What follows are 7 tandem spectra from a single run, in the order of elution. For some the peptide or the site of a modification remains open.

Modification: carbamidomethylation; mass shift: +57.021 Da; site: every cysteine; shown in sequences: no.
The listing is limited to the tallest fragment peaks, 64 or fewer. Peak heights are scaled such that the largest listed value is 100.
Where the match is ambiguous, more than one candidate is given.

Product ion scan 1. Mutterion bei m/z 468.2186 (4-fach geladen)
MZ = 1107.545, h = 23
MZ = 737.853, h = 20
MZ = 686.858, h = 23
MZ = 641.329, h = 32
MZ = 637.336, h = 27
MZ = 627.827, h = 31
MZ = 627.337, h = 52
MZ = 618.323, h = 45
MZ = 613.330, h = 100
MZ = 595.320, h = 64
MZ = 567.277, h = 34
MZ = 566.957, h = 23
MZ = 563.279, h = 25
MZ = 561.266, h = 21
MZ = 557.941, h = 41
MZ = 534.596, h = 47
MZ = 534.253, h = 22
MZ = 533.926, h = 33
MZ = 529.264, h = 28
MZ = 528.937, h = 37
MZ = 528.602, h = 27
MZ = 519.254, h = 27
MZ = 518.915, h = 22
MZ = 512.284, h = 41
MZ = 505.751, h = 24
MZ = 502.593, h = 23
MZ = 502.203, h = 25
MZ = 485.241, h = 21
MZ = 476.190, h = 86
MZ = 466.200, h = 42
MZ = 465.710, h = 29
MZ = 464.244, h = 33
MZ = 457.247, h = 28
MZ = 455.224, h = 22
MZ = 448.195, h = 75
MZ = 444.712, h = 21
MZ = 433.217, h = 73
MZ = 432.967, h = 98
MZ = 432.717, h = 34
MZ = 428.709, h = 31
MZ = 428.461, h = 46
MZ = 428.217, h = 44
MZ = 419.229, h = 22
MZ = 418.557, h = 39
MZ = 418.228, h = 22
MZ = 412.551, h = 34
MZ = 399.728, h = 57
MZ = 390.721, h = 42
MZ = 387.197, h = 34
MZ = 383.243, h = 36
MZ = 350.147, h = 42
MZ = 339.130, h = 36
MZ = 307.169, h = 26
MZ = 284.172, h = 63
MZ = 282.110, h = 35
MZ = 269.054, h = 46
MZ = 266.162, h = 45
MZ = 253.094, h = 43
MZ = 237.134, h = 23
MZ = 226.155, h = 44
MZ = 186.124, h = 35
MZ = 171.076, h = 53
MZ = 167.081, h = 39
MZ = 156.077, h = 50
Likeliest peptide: TS[Phospho]PDHPKNDGKTEVHK
Estimated confidence: 80%
Other possibilities: T[Phospho]SPDHPKNDGKTEVHK (prob. 15%)
Peak labels for the leading candidate: 171.076 (b2-H3PO4), 266.162 (y2-H2O), 269.054 (b2), 284.172 (y2), 307.169 (y5++), 350.147 (int. PDH), 383.243 (y3), 390.721 (y7-H2O++), 399.728 (y7++), 418.228 (y11+++), 455.224 (int. PKND), 457.247 (y8++), 505.751 (y9-NH3++), 512.284 (y4), 595.320 (y5-H2O), 613.330 (y5), 618.323 (y11-NH3++), 686.858 (y12-NH3++)

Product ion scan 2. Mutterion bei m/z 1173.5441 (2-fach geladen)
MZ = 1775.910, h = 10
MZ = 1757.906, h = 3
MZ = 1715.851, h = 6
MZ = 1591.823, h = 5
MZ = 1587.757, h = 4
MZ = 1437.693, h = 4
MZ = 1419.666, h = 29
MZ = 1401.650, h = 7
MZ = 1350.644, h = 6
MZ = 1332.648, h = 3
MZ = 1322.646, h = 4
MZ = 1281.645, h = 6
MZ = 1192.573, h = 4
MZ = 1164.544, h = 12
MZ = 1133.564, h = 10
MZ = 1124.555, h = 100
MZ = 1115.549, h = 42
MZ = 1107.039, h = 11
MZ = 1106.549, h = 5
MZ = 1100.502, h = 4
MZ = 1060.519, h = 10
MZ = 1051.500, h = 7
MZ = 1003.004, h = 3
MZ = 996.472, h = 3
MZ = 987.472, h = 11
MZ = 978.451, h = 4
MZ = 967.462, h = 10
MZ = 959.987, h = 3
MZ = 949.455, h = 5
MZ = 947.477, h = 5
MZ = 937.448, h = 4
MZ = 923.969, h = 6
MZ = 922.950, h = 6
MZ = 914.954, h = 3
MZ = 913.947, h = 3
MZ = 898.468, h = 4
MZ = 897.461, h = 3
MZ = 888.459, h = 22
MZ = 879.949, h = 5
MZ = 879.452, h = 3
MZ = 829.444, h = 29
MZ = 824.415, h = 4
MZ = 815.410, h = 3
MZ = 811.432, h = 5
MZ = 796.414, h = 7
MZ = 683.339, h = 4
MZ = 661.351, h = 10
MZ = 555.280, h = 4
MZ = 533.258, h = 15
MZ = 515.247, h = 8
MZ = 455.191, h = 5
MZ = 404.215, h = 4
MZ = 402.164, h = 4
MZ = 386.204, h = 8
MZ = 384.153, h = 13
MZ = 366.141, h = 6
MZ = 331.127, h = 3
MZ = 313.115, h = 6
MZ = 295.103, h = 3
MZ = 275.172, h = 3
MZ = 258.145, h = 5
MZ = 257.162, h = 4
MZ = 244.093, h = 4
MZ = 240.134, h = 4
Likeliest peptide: ENSAAPSPGRPQSAS[Phospho]PAKEEQK
Estimated confidence: 99%
Other possibilities: -
Calculated monoisotopic mass: 2345.0649 Da
Stretches of unproven order: E1-N2, P6-R10, P11-Q12, S13-A14, P16-A17, Q21-K22
Peak labels: 240.134 (int. AAP), 244.093 (b2), 257.162 (y2-H2O), 258.145 (y2-NH3), 275.172 (y2), 313.115 (b3-H2O), 331.127 (b3), 384.153 (b4-H2O), 386.204 (y3-H2O), 402.164 (b4), 404.215 (y3), 455.191 (b5-H2O), 515.247 (y4-H2O), 533.258 (y4), 555.280 (int. PAKEE), 661.351 (y5), 683.339 (int. PAKEEQ), 796.414 (y15-H3PO4++), 811.432 (y7-H2O), 829.444 (y7), 888.459 (y17-H3PO4++), 898.468 (y8-H3PO4), 922.950 (b19-H3PO4++), 923.969 (y18-H3PO4++), 937.448 (y17++), 949.455 (b10-H2O), 967.462 (b10), 987.472 (b20-H3PO4++), 1003.004 (y20-H3PO4++), 1051.500 (b21-H3PO4++), 1124.555 (precursor-H3PO4++), 1164.544 (precursor-H2O++), 1192.573 (b12), 1281.645 (y12-H3PO4), 1322.646 (a14), 1350.644 (b14), 1419.666 (b15-H3PO4), 1587.757 (b17-H3PO4), 1591.823 (y15-H3PO4), 1715.851 (b18-H3PO4), 1775.910 (y17-H3PO4)

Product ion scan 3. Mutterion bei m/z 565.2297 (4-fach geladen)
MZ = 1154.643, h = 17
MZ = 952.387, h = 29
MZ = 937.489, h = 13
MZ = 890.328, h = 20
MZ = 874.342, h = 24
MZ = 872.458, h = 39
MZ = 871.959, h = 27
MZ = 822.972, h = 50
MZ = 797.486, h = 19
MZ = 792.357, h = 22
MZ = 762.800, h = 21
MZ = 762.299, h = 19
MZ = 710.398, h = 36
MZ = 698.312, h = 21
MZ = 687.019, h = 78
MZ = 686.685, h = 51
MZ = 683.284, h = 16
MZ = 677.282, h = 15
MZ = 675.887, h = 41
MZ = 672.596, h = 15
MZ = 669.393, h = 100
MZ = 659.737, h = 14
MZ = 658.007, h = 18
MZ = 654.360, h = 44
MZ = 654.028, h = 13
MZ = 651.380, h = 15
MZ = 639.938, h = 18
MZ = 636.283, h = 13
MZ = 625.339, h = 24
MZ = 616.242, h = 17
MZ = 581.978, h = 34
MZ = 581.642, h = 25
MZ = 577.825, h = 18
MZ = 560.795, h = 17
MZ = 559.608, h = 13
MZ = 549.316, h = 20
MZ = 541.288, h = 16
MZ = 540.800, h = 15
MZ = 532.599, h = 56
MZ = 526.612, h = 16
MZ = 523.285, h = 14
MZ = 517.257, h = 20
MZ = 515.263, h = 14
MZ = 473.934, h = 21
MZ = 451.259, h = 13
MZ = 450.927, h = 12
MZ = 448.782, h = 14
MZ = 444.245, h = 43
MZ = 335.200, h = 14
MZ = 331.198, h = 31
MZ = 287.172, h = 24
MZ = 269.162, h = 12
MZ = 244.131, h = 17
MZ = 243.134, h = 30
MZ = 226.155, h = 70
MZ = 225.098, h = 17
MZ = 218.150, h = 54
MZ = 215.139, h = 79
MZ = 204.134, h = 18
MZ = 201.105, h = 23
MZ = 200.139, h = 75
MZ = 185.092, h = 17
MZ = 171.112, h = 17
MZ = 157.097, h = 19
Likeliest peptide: LEAVSHTSDMHCGYGDS[Phospho]PSK
Estimated confidence: 85%
Other possibilities: -
Calculated monoisotopic mass: 2256.8817 Da
Stretches of unproven order: L1-E2, A3-D9, M10-C12, G13-S17, P18-K20
Peak labels: 157.097 (y3-H2O++), 215.139 (a2), 243.134 (b2), 331.198 (y3), 659.737 (y11++), 672.596 (y18+++), 762.299 (y14-H3PO4++), 762.800 (y14-H3PO4++ isotope), 792.357 (y8-H3PO4), 874.342 (y16-H3PO4++), 890.328 (y8), 952.387 (y9-H3PO4)

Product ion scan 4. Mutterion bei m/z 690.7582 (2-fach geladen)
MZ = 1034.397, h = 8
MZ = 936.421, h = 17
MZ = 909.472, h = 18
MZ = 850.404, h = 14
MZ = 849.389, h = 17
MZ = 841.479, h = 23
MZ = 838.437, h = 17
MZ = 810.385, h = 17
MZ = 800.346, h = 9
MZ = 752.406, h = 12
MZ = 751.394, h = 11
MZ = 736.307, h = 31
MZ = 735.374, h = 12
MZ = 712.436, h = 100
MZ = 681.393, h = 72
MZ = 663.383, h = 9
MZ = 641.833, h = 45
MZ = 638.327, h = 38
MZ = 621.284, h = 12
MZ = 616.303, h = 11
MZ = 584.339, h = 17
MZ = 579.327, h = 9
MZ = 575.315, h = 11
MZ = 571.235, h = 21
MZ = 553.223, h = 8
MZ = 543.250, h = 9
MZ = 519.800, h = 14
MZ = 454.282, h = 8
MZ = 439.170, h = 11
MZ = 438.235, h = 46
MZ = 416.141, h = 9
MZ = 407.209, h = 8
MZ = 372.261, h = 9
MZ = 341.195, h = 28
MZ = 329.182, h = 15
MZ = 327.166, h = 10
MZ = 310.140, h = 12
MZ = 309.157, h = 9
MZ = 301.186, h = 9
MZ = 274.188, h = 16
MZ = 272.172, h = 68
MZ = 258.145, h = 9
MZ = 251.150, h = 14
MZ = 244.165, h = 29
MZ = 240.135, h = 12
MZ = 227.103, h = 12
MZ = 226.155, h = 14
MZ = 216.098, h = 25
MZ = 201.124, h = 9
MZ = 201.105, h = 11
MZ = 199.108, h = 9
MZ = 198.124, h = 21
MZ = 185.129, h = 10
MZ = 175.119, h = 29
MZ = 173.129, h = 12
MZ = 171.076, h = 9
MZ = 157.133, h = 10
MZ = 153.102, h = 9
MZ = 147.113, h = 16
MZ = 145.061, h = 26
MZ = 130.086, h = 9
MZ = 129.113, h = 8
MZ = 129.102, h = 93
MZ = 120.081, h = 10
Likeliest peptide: GSSDSLDS[Phospho]LS[Phospho]PR
Estimated confidence: 99%
Other possibilities: -
Calculated monoisotopic mass: 1379.5007 Da
Stretches of unproven order: G1-S2, S3-D4, S5-L9
Peak labels: 129.113 (imm. R), 145.061 (b2), 175.119 (y1), 272.172 (y2), 341.195 (y3-H3PO4), 416.141 (b5-H2O), 439.170 (y3), 454.282 (y4-H3PO4), 736.307 (y6-H3PO4), 849.389 (y7-H3PO4), 936.421 (y8-H3PO4), 1034.397 (y8)

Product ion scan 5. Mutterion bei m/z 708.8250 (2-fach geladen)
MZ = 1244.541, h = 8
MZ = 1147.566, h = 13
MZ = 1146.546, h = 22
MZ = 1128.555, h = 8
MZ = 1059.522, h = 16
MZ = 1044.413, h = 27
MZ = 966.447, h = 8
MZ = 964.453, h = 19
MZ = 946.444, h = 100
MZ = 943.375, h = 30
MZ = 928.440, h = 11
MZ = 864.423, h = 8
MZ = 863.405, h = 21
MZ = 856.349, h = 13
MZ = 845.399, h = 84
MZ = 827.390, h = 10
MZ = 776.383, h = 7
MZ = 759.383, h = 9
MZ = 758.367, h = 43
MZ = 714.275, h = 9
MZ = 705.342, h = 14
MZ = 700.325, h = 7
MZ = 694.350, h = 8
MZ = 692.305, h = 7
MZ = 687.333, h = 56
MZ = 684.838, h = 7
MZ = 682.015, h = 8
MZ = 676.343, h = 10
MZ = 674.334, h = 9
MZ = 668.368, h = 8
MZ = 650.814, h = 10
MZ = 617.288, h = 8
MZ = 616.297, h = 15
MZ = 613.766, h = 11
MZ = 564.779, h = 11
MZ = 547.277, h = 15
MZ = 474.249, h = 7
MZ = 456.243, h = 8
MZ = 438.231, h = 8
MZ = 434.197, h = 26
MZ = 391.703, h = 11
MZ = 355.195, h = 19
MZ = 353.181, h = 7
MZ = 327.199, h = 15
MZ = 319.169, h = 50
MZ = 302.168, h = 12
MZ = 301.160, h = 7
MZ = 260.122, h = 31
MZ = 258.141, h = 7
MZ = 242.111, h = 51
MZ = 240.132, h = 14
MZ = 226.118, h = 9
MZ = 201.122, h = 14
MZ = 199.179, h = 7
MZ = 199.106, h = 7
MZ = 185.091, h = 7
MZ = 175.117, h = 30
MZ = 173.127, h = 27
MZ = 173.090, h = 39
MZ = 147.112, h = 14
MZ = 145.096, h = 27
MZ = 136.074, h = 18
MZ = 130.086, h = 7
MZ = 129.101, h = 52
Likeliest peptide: TASLTSAAS[Phospho]IDGSR
Estimated confidence: 99%
Other possibilities: -
Calculated monoisotopic mass: 1415.6294 Da
Stretches of unproven order: T1-A2, L4-T5, G12-S13
Peak labels: 145.096 (a2), 173.090 (b2), 173.127 (int. SL-CO), 175.117 (y1), 201.122 (int. SL), 242.111 (b3-H2O), 260.122 (b3), 301.160 (y3-H2O), 302.168 (int. SLT), 319.169 (y3), 355.195 (b4-H2O), 434.197 (y4), 456.243 (b5-H2O), 474.249 (b5), 547.277 (y5), 613.766 (y12-H2O++), 616.297 (y6-H3PO4), 687.333 (y7-H3PO4), 714.275 (y6), 758.367 (y8-H3PO4), 845.399 (y9-H3PO4), 856.349 (y8), 943.375 (y9), 946.444 (y10-H3PO4), 1244.541 (y12)

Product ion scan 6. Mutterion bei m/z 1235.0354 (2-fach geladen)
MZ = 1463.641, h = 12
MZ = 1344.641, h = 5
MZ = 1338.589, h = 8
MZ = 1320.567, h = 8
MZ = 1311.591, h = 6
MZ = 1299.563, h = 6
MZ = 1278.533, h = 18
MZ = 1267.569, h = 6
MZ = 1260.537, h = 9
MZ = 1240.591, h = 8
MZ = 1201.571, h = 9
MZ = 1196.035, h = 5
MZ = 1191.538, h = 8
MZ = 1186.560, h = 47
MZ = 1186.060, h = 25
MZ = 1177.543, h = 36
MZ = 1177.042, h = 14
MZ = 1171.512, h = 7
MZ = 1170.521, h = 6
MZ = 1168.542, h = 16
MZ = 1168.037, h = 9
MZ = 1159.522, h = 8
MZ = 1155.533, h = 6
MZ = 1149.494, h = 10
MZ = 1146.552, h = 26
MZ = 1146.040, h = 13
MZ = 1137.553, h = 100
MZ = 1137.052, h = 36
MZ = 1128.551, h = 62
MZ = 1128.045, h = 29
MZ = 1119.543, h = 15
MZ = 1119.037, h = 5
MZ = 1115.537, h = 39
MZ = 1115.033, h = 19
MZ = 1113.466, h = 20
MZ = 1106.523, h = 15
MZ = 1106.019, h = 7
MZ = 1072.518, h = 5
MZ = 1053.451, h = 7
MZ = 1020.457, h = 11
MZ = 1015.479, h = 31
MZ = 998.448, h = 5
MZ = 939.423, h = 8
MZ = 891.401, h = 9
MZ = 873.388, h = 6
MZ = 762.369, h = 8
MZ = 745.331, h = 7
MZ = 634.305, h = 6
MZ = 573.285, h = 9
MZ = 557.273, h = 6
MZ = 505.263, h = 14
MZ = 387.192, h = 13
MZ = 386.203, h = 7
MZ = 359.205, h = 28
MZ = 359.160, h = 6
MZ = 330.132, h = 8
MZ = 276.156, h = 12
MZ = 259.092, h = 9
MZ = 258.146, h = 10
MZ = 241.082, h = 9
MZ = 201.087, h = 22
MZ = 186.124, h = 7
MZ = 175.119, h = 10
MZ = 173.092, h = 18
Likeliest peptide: ETRTS[Phospho]SESIVSVPASSTSGS[Phospho]PSR
Estimated confidence: 15%
Other possibilities: ETRTSSES[Phospho]IVSVPASSTSGS[Phospho]PSR (prob. 10%); ETRTSS[Phospho]ESIVSVPASSTSGS[Phospho]PSR (prob. 10%); ET[Phospho]RTSSESIVSVPASSTSGS[Phospho]PSR (prob. 5%)
Peak labels for the leading candidate: 175.119 (y1), 359.205 (y3), 387.192 (b3), 557.273 (b5-H3PO4), 891.401 (b17-H2O++), 1015.479 (y11-H3PO4), 1072.518 (b10-H3PO4), 1113.466 (y11), 1170.521 (b10), 1186.060 (precursor-H3PO4++), 1186.560 (precursor-H3PO4++ isotope), 1201.571 (y13-H3PO4), 1299.563 (y13), 1338.589 (b12-H2O)

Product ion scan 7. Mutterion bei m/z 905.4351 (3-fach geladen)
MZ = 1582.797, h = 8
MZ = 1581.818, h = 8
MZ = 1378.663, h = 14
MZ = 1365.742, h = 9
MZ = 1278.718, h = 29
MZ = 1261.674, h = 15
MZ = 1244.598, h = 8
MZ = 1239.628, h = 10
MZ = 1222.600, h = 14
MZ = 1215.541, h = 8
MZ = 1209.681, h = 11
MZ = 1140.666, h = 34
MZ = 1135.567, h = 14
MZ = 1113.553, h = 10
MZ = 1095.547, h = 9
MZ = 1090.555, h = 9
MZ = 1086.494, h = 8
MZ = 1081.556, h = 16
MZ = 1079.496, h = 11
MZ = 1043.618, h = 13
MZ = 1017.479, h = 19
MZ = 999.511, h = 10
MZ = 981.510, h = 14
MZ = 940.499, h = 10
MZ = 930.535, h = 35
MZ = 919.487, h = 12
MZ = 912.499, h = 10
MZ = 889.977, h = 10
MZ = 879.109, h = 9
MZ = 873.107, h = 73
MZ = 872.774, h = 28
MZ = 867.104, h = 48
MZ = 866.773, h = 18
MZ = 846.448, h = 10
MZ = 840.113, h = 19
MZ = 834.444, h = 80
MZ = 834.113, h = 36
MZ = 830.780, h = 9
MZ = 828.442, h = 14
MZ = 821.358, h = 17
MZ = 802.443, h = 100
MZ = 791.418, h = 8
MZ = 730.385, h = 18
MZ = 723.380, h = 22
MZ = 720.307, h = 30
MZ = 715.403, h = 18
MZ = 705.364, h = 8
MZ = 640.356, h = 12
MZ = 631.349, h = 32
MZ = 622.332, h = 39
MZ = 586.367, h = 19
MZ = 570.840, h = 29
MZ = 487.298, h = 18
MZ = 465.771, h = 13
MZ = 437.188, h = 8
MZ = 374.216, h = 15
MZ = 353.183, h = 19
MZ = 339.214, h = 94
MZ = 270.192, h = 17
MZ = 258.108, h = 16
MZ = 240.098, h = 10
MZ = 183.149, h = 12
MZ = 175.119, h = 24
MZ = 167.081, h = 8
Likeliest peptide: RIS[Phospho]PADTPVSESSS[Phospho]PLKSEVLAQR
Estimated confidence: 85%
Other possibilities: RIS[Phospho]PADTPVSESS[Phospho]SPLKSEVLAQR (prob. 5%)
Calculated monoisotopic mass: 2713.2725 Da
Stretches of unproven order: R1-I2, P4-D6, P8-V9, S10-S14, A22-Q23
Peak labels for the leading candidate: 175.119 (y1), 270.192 (b2), 339.214 (b3-H3PO4), 374.216 (y3), 437.188 (b3), 465.771 (y8++), 487.298 (y4), 570.840 (y10++), 586.367 (y5), 622.332 (b6-H3PO4), 715.403 (y6), 720.307 (b6), 723.380 (b7-H3PO4), 802.443 (y7), 821.358 (b7), 872.774 (precursor-H3PO4+++), 873.107 (precursor-H3PO4+++ isotope), 930.535 (y8), 1017.479 (b9), 1043.618 (y9), 1086.494 (b10-H2O), 1090.555 (y21-H3PO4++), 1135.567 (b11-H3PO4), 1140.666 (y10), 1215.541 (b11-H2O), 1222.600 (b12-H3PO4)

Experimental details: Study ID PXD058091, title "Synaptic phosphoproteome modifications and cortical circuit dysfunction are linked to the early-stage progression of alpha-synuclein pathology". Source species: Mus musculus. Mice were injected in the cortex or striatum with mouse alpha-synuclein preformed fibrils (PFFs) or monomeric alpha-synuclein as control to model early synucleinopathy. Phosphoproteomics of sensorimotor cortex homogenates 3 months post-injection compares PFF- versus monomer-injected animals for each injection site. Recorded for this sample: strain: C57; material: sensorimotor cortex homogenate; treatment: monomeric alpha-synuclein (control); time: 3 months post-injection; extract: phosphopeptide enrichment (PolyMAC). The proteins were cleaved with trypsin. Spectra from Orbitrap Fusion Lumos, fragmentation method HCD.